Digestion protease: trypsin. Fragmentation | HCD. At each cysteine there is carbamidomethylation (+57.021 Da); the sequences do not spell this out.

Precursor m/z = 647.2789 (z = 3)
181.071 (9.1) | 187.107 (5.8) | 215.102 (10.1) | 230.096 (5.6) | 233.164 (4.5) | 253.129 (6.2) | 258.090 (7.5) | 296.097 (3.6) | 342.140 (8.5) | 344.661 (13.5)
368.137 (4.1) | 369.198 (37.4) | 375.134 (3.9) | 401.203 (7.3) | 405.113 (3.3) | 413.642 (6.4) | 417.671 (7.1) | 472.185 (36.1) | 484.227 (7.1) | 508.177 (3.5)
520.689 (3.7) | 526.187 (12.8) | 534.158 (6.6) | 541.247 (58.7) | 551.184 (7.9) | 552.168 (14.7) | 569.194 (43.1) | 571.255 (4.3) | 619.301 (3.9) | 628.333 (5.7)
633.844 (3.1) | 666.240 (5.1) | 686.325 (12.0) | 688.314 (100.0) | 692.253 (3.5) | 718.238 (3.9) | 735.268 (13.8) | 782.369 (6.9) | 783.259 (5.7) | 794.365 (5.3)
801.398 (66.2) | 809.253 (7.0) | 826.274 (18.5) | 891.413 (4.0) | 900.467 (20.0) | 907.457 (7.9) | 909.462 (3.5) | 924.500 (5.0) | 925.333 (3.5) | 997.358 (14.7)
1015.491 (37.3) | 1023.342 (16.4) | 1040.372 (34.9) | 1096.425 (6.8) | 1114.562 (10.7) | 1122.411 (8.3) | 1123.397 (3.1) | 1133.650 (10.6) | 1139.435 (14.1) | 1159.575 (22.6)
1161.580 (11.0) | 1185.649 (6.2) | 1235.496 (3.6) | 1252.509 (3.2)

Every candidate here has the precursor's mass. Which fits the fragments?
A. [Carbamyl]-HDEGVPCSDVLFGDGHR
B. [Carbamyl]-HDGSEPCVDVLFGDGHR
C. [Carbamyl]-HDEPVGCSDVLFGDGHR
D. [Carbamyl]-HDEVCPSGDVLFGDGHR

Answer: B
Ion types: b and y; matched: 16 for A, 21 for B, 16 for C and 16 for D.

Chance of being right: 99%
Assigned peaks: 688.314 is y6; 801.398 is y7; 541.247 is y5; 569.194 is b5; 369.198 is y3; 1015.491 is y9; 472.185 is int PCVD; 1040.372 is b9; 900.467 is y8; 826.274 is b7; 1139.435 is b10; 344.661 is y6(2+); 686.325 is y12(2+); 1114.562 is y10; 215.102 is int VD; 181.071 is b1; 551.184 is b5-H2O; 258.090 is int PC; 401.203 is y7(2+); 484.227 is y4; 413.642 is b7(2+); 187.107 is int VD-CO; 230.096 is int PC-CO; 794.365 is y14(2+); 666.240 is b6; 571.255 is int PCVDV; 375.134 is int CVD; 520.689 is b9(2+); 296.097 is b2